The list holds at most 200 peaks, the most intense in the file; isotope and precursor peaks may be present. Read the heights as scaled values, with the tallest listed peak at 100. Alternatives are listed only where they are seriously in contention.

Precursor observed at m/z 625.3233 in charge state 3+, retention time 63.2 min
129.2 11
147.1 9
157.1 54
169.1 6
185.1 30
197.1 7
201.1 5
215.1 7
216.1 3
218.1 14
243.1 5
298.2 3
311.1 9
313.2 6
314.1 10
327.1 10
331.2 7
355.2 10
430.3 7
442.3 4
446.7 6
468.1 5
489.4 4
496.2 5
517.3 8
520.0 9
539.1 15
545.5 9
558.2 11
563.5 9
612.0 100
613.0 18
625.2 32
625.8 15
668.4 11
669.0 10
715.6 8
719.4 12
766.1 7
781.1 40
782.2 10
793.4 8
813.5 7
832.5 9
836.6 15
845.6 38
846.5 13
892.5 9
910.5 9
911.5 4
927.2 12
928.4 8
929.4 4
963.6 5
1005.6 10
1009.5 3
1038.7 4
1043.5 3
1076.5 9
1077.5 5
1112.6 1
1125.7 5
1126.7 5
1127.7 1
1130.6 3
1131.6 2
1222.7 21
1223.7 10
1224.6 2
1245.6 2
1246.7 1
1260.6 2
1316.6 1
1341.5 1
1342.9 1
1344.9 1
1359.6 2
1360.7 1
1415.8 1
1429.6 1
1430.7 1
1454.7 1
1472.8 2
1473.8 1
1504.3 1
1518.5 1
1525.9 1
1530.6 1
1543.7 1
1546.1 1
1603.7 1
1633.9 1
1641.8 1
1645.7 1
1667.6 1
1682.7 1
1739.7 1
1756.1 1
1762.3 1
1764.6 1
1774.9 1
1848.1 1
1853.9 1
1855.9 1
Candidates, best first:
1. VASPSPSGSVLFTDEGVPK | about even, 60%
Annotation: 129.2 y1-H2O, 147.1 y1, 327.1 a4, 355.2 b4, 442.3 b5, 446.7 y8++, 539.1 b6, 668.4 y13++, 892.5 y8, 1005.6 y9, 1774.9 y18

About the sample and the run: This sample is of Homo sapiens origin. Conditions of this sample: strain: HEK293T; material: cells; extract: GFP-Trap immunoprecipitate, on-bead tryptic digest. Cleavage enzyme: trypsin. Tandem mass spectra were obtained on Orbitrap Fusion by means of HCD fragmentation. Expect fragment mass errors of up to 0.5 m/z.